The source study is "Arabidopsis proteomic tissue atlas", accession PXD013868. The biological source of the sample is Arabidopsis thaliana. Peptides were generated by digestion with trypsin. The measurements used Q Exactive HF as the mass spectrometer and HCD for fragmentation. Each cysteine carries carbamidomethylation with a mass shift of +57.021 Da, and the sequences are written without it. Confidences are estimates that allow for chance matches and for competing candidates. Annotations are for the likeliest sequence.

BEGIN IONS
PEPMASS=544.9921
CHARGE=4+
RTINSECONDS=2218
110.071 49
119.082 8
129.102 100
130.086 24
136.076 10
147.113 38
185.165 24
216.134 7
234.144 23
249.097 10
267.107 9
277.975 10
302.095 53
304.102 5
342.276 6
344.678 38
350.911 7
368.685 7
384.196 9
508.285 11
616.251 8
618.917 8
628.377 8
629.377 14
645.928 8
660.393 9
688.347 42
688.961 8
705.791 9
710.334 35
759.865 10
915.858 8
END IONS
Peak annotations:
- 147.113: y1 +K
- 234.144: y2 +S
- 688.347: y6
- 344.678: y6++
- 705.791: y11++
- 645.928: y15+++
- 508.285: b4
- 384.196: b6++ +MQ
- 915.858: b14++
- 129.102: y1-H2O
- 130.086: y1-NH3
- 216.134: y2-H2O
- 249.097: EH-H2O internal
- 267.107: EH internal
- 110.071: immonium H
- 136.076: immonium Y
Top hit: LKEHMQYCM(ox)DHPDEISK
Probability: 0.70
Also possible: LKEHM(ox)QYCMDHPDEISK (0.15)
These differ only in where the modification sits.